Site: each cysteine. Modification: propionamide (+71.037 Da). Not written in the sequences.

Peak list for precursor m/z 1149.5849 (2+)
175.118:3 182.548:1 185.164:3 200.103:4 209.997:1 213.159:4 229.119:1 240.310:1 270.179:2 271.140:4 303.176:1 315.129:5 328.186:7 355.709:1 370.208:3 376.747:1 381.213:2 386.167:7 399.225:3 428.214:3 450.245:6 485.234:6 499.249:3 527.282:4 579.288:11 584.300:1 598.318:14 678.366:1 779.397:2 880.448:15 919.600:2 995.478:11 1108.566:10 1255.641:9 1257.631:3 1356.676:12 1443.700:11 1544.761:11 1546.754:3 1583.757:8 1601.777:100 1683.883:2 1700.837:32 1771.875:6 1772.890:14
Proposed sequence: VLDAQAVGTSTFLDTTVEFQR
Chance of being right: 0.99
Alternatives: nothing close
Mods: none
Elemental formula: C101H160N26O35
Monoisotopic mass: 2297.1539 Da
Precursor error: +0.6 ppm
Share of listed intensity explained: 88%
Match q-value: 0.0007
Neutral mass: 2297.155 Da
Residues the ladder does not order: V1-L2
Annotation: y1 at 175.118, y2 at 303.176, y3 at 450.245, y4 at 579.288, y5 at 678.366, y6 at 779.397, y7 at 880.448, y8 at 995.478, y9 at 1108.566, y10 at 1255.641, y11 at 1356.676, y12 at 1443.700, y13 at 1544.761, y14 at 1601.777, y15 at 1700.837, y16 at 1771.875, b2 at 213.159, b3 at 328.186, b4 at 399.225, b5 at 527.282, b6 at 598.318, y14-H2O at 1583.757, b4-H2O at 381.213, a2 at 185.164, internal AQ at 200.103, internal LD at 229.119, internal AQA at 271.140, internal DAQ at 315.129, internal AQAV at 370.208, internal DAQA at 386.167, internal LDAQ at 428.214

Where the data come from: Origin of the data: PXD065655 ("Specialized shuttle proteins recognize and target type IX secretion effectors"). organism=Flavobacterium johnsoniae. Experimental condition: strain: CJ1827 (streptomycin-resistant derivative of ATCC 17061); material: cell lysate; medium: Casitone Yeast Extract (CYE); extract: anti-GFP co-immunoprecipitation after DSSO cross-linking. Proteins were proteolysed with trypsin. Spectrometer: Q Exactive Plus. Processing: isotope clusters collapsed and converted to charge 1; other peaks left as measured.